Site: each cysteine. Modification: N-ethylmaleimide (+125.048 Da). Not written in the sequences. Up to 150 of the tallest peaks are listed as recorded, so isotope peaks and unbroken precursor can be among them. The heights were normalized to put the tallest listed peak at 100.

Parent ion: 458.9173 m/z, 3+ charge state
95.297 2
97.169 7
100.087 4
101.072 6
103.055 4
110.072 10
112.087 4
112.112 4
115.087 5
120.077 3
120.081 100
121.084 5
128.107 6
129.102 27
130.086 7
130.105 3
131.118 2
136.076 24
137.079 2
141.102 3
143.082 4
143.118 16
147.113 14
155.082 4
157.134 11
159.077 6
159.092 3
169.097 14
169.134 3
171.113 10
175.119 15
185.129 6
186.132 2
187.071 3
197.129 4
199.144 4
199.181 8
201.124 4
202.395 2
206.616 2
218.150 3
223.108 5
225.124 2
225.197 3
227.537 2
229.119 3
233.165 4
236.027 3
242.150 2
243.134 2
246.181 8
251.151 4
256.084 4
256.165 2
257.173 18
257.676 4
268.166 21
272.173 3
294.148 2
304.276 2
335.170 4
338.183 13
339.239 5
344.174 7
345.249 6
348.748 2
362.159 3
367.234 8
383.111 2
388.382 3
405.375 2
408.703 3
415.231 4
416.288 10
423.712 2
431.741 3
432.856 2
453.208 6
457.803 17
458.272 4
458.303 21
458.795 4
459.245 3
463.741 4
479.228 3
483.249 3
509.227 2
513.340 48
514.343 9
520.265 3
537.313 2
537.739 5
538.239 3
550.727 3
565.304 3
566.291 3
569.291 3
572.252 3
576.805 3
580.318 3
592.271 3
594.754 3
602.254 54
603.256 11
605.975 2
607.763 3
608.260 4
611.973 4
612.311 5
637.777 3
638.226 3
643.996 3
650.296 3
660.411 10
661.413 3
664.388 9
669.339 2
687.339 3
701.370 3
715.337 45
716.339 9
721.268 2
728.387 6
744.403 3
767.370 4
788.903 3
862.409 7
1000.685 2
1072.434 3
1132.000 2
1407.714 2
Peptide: GRDASDLFPAVVK
ID confidence: 99%
Modified residues: none | Molecular formula: C61H99N17O19 | Calculated mass: 1373.7303 Da | Matched intensity: 55% | Bond coverage: 7 of 12 | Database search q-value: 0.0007 | Precursor neutral mass: 1373.730 Da | Residues whose order the peaks leave open: G1-D6
What each peak is:
112.087: R-NH3 immonium
120.081: F immonium
121.084: F immonium M+1
129.102: y1-H2O
130.086: y1-NH3
130.105: y1-H2O M+1
141.102: int. PA-CO
143.118: int. AV-CO
147.113: y1
159.077: int. AS
169.097: int. PA
171.113: int. AV
187.071: int. DA
199.144: int. VV
201.124: int. DL-CO
229.119: int. DL
246.181: y2
257.173: y5(2+)
257.676: y5(2+) M+1
268.166: int. PAV
345.249: y3
367.234: int. PAVV
415.231: int. FPAV
416.288: y4
513.340: y5
514.343: y5 M+1
602.254: b6
603.256: b6 M+1
660.411: y6
661.413: y6 M+1
687.339: a7
715.337: b7
716.339: b7 M+1
862.409: b8

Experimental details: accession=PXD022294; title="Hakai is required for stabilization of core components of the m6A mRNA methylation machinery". Source species: Drosophila melanogaster. Conditions of this sample: strain: S2R+; material: cells; genotype: control knockdown (lacZ dsRNA). enzyme=trypsin. The instrument was Q Exactive Plus, and the fragmentation method was HCD.